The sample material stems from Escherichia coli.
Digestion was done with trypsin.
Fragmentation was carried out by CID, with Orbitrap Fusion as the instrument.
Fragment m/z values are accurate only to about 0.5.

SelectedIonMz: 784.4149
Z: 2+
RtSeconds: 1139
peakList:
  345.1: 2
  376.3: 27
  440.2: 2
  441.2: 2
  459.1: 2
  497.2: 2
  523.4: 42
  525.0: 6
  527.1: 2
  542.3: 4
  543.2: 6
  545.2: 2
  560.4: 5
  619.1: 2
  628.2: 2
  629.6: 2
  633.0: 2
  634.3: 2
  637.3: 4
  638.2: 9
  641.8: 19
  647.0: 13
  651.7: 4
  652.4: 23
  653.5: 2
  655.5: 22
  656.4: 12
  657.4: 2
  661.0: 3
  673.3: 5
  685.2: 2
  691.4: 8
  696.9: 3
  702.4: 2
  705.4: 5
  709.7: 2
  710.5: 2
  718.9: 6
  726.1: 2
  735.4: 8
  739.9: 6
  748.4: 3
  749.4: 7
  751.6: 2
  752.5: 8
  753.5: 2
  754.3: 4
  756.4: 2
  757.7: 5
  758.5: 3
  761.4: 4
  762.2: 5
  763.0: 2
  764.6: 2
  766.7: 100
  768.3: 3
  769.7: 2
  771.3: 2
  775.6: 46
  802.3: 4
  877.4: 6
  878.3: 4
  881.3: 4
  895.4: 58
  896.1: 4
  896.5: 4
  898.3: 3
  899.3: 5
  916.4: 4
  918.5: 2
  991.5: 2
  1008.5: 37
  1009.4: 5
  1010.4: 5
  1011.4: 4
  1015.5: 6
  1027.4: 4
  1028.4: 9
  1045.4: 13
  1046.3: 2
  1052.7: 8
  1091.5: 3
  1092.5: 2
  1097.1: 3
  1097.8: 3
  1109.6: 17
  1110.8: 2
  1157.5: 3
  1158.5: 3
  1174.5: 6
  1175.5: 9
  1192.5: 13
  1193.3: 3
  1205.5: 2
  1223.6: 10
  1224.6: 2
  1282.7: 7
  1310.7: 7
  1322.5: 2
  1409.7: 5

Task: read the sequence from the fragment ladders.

The precursor's neutral mass is 1566.815 Da, given m/z 784.4149 and charge 2+.

y series, reading in from the C-terminus, initial value water plus a proton (19.018):
y1 376.3: +357.3 = K(+229.16)
y2 523.4: +147.1 = F
y3 652.4: +129.0 = E
y5 895.4: +243.0 = maybe D + Q, or E + N, or G + W, or R + S; order not shown
y6 1008.5: +113.1 = L/I
y7 1109.6: +101.1 = T
y8 1223.6: +114.0 = N
y9 1310.7: +87.1 = S
y10 1409.7: +99.0 = V
Remaining mass between the last y ion and MH+: 158.1 = maybe A + S, or G + T; order not shown

With a proton (1.007) as the starting point, the b ladder from the N-terminus reads:
b 345.1: +344.1 = a stretch that the mass alone does not identify
b 459.1: +114.0 = N
b 673.3: +214.2 = maybe D + V, or L/I + T; order not shown
b 802.3: +129.0 = E
b 916.4: +114.1 = N
b 1045.4: +129.0 = E
b 1192.5: +147.1 = F
Spacing between the final b ion and MH+ minus water: 357.3 = K(+229.16)

Reading, N- to C-terminus: (158.1 Da)VSNTLENEFK(tmt) (unresolved stretches are given as masses). Read L as L or I.

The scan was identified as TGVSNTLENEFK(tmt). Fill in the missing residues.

158.1 = TG (calculated 158.069)
Total: 1566.809 Da calculated, 1566.815 Da from the precursor.

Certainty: confident
Peak identities: 895.4 [y5+]; 775.6 [precursor-H2O++]; 523.4 [y2+]; 1008.5 [y6+]; 376.3 [y1+]; 652.4 [y3+]; 1109.6 [y7+]; 1045.4 [b10+]; 647.0 [y9-H2O++]; 1192.5 [b11+]; 1223.6 [y8+]; 1028.4 [b10-NH3+]; 1175.5 [b11-NH3+]; 749.4 [y4-NH3+]; 1310.7 [y9+]; 543.2 [b6-NH3+]; 1174.5 [b11-H2O+]; 877.4 [y5-H2O+]; 1409.7 [y10+]; 899.3 [b9-NH3+]; 673.3 [b7+]; 1009.4 [y6+ isotope]; 1027.4 [b10-H2O+]; 802.3 [b8+]; 542.3 [b6-H2O+]; 916.4 [b9+]; 878.3 [y5-H2O+ isotope]; 748.4 [y4-H2O+]; 1193.3 [b11+ isotope]; 1091.5 [y7-H2O+]; 1046.3 [b10+ isotope]; 345.1 [b4+]; 459.1 [b5+]; 634.3 [y3-H2O+]; 1110.8 [y7+ isotope]; 653.5 [y3+ isotope]; 1224.6 [y8+ isotope]